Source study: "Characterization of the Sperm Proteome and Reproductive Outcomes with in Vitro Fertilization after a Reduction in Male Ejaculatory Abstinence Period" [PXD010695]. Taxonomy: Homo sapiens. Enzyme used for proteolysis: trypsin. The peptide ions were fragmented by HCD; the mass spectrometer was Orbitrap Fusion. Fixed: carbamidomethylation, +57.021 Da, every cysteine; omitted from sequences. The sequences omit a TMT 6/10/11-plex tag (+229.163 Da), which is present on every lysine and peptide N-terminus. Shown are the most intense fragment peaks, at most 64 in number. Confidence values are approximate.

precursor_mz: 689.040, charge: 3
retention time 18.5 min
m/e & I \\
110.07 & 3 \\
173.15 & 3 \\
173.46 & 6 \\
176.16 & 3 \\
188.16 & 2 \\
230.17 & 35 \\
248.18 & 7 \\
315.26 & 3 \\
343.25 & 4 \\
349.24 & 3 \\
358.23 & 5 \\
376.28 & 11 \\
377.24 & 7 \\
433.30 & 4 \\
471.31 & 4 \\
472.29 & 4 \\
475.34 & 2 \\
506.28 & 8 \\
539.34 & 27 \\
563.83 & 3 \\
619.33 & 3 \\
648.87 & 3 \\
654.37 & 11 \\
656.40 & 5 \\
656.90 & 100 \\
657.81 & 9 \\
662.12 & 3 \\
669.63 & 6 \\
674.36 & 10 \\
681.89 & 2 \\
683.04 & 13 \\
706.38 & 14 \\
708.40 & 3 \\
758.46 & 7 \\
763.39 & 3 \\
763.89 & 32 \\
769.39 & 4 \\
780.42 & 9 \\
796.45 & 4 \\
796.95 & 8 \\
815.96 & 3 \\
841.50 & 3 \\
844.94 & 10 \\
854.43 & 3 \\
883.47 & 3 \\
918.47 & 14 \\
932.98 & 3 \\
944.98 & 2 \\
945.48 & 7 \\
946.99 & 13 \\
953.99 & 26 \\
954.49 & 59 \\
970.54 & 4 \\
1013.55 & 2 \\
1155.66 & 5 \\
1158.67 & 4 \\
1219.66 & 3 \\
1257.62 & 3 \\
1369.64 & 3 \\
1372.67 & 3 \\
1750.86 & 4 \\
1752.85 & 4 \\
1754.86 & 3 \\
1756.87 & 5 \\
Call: FEGSSTTKDDYK (0.99)
Modified residues: only the fixed ones
Chemical formula: C83[13C]12H148N17[15N]3O30
Calculated monoisotopic mass: 2064.0984 Da
Matched intensity: 33%
Backbone bonds with an ion: 8 of 11
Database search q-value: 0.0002
Protein's organism: Homo sapiens
Observed mass: 2064.098 Da
Stretches of unproven order: G3-S4, S5-T7
Peak identities: {"intact tag": 230.17, "a1": 349.24, "y1": 376.28, "b1": 377.24, "b2": 506.28, "y2": 539.34, "y5^2": 563.83, "b8^2": 648.87, "y3": 654.37, "precursor-18^3": 683.04, "b9^2": 706.38, "y8^2": 708.40, "b10^2": 763.89, "y4": 769.39, "y10^2": 780.42, "y11^2": 844.94}